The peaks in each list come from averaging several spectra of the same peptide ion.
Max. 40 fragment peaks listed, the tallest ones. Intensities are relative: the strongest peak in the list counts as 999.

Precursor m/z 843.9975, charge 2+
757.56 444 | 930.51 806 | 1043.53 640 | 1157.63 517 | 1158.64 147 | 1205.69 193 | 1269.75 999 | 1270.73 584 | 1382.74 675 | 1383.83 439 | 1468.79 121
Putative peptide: (+304.21)-LILISSNC(+57.02)PPLR
ID confidence: 0.90
Modifications: an iTRAQ 8-plex tag on the N-terminus and carbamidomethylation on C8; Monoisotopic mass: 1685.9805 Da; Intensity explained: 86%; Residues the ladder does not order: S5-C8, P9-R12
Assigned peaks:
757.56 444 (b4) | 930.51 806 (y8) | 1043.53 640 (y9) | 1157.63 517 (?) | 1158.64 147 (?) | 1205.69 193 (b8) | 1269.75 999 (y11) | 1270.73 584 (y11 iso1) | 1382.74 675 (b10-NH3) | 1383.83 439 (b10-NH3 iso1) | 1468.79 121 (?)

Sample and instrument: The origin of the sample is Arabidopsis thaliana. Fragmentation was carried out by CID. MS2 resolution: low (0.5 m/z tolerance).